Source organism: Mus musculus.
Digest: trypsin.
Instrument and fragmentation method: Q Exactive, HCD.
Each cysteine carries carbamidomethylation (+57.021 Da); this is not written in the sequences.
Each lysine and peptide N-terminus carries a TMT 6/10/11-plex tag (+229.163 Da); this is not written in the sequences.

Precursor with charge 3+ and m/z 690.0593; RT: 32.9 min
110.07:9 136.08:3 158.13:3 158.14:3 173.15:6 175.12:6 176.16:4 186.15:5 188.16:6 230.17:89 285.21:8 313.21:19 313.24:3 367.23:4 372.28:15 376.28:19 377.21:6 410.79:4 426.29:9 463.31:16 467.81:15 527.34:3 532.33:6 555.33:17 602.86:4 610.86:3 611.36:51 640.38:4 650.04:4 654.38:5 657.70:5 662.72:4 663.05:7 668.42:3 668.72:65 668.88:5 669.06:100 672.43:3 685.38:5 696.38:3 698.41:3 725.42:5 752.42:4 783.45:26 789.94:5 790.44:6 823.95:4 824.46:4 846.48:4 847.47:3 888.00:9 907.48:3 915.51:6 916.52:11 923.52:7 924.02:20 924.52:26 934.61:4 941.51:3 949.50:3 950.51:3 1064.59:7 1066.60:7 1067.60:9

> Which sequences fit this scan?
M[Oxidation]IELDGTENKSK
Estimated confidence: 0.85
Next best: M[Oxidation]LELDGTENKSK 0.15

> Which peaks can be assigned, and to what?
  376.28 y1
  463.31 y2
  410.79 y3(2+)
  934.61 y4
  467.81 y4(2+)
  532.33 y5(2+)
  611.36 y7(2+)
  668.88 y8(2+)
  725.42 y9(2+)
  789.94 y10(2+)
  846.48 y11(2+)
  377.21 b1
  426.29 b2-CH4SO
  555.33 b3-CH4SO
  668.42 b4-CH4SO
  783.45 b5-CH4SO
  941.51 b7-CH4SO
  668.72 precursor-CH4SO(3+)
  230.17 whole tag
  669.06 precursor-CH4SO(3+)+i
  790.44 y10(2+)+i

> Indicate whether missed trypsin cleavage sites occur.
No cut occurred after K10, so the count is 1.

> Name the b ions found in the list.
b1.